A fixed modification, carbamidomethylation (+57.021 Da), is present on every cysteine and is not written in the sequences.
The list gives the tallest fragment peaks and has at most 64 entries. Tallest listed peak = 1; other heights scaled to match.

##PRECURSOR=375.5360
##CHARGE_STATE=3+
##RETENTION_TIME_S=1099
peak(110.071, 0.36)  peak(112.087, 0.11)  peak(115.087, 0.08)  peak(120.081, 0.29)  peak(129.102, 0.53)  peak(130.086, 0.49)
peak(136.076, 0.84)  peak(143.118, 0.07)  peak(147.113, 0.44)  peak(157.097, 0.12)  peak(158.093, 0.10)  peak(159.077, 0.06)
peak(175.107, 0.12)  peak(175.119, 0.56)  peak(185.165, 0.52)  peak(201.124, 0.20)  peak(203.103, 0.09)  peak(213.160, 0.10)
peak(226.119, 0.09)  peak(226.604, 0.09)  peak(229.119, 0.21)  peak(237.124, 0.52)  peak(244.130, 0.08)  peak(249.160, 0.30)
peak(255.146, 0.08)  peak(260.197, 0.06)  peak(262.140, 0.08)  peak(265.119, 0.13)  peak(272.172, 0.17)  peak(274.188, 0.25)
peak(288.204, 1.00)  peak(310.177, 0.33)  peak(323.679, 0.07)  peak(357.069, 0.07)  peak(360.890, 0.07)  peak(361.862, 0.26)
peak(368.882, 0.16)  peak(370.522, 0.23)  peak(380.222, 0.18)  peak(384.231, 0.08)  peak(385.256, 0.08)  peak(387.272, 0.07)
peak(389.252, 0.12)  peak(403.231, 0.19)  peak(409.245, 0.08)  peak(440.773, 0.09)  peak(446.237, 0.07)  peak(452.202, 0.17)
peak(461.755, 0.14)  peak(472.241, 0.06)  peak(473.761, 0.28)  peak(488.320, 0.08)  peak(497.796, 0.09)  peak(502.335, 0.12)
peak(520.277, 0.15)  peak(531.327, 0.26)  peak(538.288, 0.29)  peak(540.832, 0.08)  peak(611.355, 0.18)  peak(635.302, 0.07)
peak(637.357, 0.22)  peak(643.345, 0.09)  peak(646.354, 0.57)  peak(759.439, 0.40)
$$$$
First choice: TTYLDKDLR (confidence 0.50) or TTYLDKDIR (confidence 0.50)
The I/L forms fit the peaks equally well.
Measured neutral mass: 1123.586 Da
Matched peaks for the first candidate: y1 175.119 | y2 288.204 | y3 403.231 | y4 531.327 | y5 646.354 | y5++ 323.679 | y6 759.439 | y6++ 380.222 | y7++ 461.755 | b2 203.103 | y1-NH3 158.093 | a2 175.107 | internal LDKD 472.241 | internal YLDK 520.277 | imm. R-NH3 112.087 | imm. Y 136.076

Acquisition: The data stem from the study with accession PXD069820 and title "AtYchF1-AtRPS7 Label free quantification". The biological material was derived from Arabidopsis thaliana. Cleavage enzyme: trypsin. Instrument = Orbitrap Fusion Lumos; fragmentation = HCD.